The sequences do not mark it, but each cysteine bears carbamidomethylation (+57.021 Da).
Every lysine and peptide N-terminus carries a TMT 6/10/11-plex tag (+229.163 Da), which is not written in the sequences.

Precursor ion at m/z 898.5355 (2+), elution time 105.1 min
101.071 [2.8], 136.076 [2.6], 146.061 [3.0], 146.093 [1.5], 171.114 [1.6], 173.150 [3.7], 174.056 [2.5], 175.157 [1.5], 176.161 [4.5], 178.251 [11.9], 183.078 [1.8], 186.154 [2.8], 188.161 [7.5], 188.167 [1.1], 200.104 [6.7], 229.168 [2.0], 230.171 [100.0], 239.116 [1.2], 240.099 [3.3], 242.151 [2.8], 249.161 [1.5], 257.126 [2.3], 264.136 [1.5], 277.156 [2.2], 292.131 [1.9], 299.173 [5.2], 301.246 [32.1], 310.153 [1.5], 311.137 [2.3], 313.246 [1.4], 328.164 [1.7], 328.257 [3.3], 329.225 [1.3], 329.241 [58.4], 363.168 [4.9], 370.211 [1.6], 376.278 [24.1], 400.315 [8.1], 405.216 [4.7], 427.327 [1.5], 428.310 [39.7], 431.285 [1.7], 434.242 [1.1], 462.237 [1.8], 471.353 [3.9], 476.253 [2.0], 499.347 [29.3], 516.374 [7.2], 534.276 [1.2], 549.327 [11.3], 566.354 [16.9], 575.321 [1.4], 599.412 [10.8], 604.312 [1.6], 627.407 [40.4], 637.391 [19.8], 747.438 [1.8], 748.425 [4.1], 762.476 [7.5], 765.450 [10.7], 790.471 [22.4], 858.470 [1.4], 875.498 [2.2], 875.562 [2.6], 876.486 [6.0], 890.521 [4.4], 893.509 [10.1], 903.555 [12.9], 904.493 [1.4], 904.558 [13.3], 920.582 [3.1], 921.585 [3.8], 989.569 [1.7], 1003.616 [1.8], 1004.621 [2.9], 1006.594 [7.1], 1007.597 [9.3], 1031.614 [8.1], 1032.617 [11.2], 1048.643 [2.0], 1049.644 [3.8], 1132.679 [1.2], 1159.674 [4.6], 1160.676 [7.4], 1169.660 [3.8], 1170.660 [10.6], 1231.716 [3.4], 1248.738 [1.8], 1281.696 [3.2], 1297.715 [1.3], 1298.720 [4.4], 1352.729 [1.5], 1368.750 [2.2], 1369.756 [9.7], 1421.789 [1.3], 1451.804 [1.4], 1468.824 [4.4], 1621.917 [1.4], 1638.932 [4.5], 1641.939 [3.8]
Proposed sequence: VVAQYLQQAW[Trp->Kynurenin]K
Assignment confidence: 90%
Chemical formula: C78[13C]8H136N18[15N]2O21; Theoretical neutral mass: 1795.0398 Da; Precursor mass error: +9.3 ppm; Source protein: Extracellular solute-binding protein family 5 (Dhaf_3016, B8FZX8); Species: Desulfitobacterium hafniense; Neutral mass: 1795.056 Da; Order not shown by the fragments: none
Peak identities: 376.278 (y1); 566.354 (y2); 637.391 (y3); 765.450 (y4); 893.509 (y5); 1006.594 (y6); 1169.660 (y7); 1297.715 (y8); 1368.750 (y9); 329.241 (b1); 428.310 (b2); 499.347 (b3); 627.407 (b4); 790.471 (b5); 903.555 (b6); 1031.614 (b7); 1159.674 (b8); 549.327 (y2-NH3); 747.438 (y4-H2O); 748.425 (y4-NH3); 876.486 (y5-NH3); 989.569 (y6-NH3); 301.246 (a1); 400.315 (a2); 471.353 (a3); 599.412 (a4); 762.476 (a5); 875.562 (a6); 1003.616 (a7); 171.114 (internal-VA); 200.104 (internal-AQ); 242.151 (internal-LQ); 249.161 (internal-YL-CO); 257.126 (internal-QQ); 264.136 (internal-QY-CO); 277.156 (internal-YL); 292.131 (internal-QY); 299.173 (internal-VAQ); 328.164 (internal-QQA); 363.168 (internal-AQY); 370.211 (internal-LQQ); 405.216 (internal-QYL); 462.237 (internal-VAQY); 476.253 (internal-AQYL); 101.071 (immonium Q); 136.076 (immonium Y); 230.171 (cleaved tag); 904.558 (b6 M+1)

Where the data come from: organism=Desulfitobacterium hafniense DCB-2. The sample: strain: DCB-2; material: cells; extract: OFF-Gel peptide fraction; fraction: 12. Proteins were cut into peptides with trypsin. Mass spectrometer Orbitrap Fusion Lumos, fragmentation HCD.